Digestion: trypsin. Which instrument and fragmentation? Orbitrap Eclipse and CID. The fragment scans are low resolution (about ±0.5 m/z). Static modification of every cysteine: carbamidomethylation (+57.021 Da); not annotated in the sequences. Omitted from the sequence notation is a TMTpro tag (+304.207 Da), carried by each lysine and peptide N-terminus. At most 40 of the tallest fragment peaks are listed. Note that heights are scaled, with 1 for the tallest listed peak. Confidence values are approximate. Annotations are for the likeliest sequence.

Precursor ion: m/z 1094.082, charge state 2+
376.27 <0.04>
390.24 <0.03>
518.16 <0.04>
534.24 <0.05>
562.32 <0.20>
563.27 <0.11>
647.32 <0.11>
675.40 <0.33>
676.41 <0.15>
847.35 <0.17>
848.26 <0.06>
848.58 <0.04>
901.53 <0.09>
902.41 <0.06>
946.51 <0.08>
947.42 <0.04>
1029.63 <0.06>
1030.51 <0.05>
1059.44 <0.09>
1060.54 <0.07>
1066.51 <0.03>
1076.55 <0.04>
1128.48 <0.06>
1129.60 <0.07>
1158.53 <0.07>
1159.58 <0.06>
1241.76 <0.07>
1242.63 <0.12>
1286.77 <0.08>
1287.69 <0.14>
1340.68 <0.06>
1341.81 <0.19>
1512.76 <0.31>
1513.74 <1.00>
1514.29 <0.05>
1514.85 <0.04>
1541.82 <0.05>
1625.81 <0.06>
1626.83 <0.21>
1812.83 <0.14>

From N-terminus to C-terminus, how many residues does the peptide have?
It contains 19 residues.

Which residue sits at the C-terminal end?
It is arginine (R).

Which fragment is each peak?
b4 = 675.40; y15 = 1512.76; b3 = 562.32; y8 = 847.35; b4 13C = 676.41; y6 = 647.32; y10 = 1059.44; b6 = 901.53; y9 = 946.51; y13 = 1286.77; y10 13C = 1060.54; b10 = 1241.76; y11 = 1158.53; b8 = 1029.63; b11 = 1340.68; y11 13C = 1159.58; y16 = 1625.81; b9 = 1128.48; y8 13C = 848.26; b6 13C = 902.41; a3 = 534.24; b8 13C = 1030.51; y9 13C = 947.42; b1 = 376.27; y5 = 518.16; y4 = 390.24

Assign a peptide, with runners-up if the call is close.
AGELPEGAVLVAEEQSAGR
Reliability: 0.99
Competing matches: none close

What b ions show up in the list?
b1, b3, b4, b6, b8, b9, b10 and b11.

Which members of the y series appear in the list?
y4, y5, y6, y8, y9, y10, y11, y13, y15 and y16.

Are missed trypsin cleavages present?
No missed sites.

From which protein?
biotin--[biotin carboxyl-carrier protein] ligase (KY5_5063, A0A291QEE3), residues 55 to 73.